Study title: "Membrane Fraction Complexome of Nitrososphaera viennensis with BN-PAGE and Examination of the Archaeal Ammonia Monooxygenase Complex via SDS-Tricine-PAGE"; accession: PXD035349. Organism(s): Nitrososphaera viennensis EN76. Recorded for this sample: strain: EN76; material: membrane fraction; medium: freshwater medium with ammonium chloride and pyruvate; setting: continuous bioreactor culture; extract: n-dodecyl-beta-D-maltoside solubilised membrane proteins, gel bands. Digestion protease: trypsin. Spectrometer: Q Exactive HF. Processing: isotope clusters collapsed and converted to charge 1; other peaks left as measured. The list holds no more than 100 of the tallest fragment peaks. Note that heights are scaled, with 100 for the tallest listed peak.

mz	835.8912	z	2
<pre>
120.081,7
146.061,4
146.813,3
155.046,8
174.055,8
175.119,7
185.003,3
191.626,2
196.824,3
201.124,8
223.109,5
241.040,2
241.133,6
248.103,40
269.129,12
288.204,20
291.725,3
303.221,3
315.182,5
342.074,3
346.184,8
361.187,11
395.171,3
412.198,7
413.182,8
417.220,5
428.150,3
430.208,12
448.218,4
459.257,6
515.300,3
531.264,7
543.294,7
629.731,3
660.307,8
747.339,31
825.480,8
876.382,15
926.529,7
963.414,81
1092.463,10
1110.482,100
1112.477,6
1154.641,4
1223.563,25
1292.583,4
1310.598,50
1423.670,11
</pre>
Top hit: GW[Trp->Kynurenin]LSLFSESENAGNR (probable)
Formula: C71H107N21O26
Monoisotopic mass: 1669.7696 Da
Error: -1.1 ppm
Matched intensity: 75%
Bond coverage: 12 of 14
Protein: Ammonia monooxygenase subunit B (amoB, A0A060HVN7)
Protein positions: 76-90
Order taken from the database: G1-W2, G13-N14
What each peak is: 120.08 = imm. F | 175.12 = y(1) | 201.12 = int(LS) | 248.10 = b(2) | 346.18 = y(3) | 361.19 = b(3) | 417.22 = y(4) | 430.21 = b(4)-H2O | 448.22 = b(4) | 531.26 = y(5) | 543.29 = b(5)-H2O | 660.31 = y(6) | 747.34 = y(7) | 876.38 = y(8) | 963.41 = y(9) | 1092.46 = y(10)-H2O | 1110.48 = y(10) | 1223.56 = y(11) | 1292.58 = y(12)-H2O | 1310.60 = y(12) | 1423.67 = y(13)